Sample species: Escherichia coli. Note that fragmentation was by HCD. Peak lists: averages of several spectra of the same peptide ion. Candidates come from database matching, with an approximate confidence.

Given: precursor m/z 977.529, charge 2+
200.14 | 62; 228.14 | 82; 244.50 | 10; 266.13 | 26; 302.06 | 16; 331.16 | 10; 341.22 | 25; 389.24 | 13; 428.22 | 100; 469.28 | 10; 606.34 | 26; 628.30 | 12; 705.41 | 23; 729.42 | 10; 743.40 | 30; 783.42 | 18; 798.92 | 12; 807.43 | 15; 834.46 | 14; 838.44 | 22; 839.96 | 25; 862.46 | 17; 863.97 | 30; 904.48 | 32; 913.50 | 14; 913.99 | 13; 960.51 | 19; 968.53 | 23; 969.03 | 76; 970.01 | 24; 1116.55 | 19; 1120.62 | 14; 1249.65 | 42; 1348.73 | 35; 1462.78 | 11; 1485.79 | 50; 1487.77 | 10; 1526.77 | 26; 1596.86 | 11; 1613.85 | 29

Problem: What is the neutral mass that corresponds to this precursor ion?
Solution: 1953.043 Da, calculated as (m/z − 1.00728) × 2.

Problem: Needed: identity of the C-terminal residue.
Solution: K, lysine.

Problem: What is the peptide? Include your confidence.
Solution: NIIQHVENNRFSLLEK (prob. 99%)

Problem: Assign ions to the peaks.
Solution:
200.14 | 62 a2; 228.14 | 82 b2; 244.50 | 10 unknown; 266.13 | 26 QH internal; 302.06 | 16 unknown; 331.16 | 10 unknown; 341.22 | 25 b3; 389.24 | 13 y3; 428.22 | 100 unknown; 469.28 | 10 b4; 606.34 | 26 b5; 628.30 | 12 unknown; 705.41 | 23 b6; 729.42 | 10 unknown; 743.40 | 30 y12++; 783.42 | 18 b13++; 798.92 | 12 y13-NH3++; 807.43 | 15 y13++; 834.46 | 14 b7; 838.44 | 22 unknown; 839.96 | 25 b14++; 862.46 | 17 unknown; 863.97 | 30 y14++; 904.48 | 32 b15++; 913.50 | 14 unknown; 913.99 | 13 unknown; 960.51 | 19 unknown; 968.53 | 23 parent-H2O++; 969.03 | 76 parent-NH3++; 970.01 | 24 unknown; 1116.55 | 19 unknown; 1120.62 | 14 y9; 1249.65 | 42 y10; 1348.73 | 35 y11; 1462.78 | 11 unknown; 1485.79 | 50 y12; 1487.77 | 10 unknown; 1526.77 | 26 unknown; 1596.86 | 11 unknown; 1613.85 | 29 y13

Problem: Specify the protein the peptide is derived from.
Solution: Dihydroneopterin triphosphate 2'-epimerase (folX, P0AC19), residues 63 to 78.

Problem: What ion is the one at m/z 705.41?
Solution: m/z 705.41 is b6: the first 6 residues (NIIQHV), charge 1+.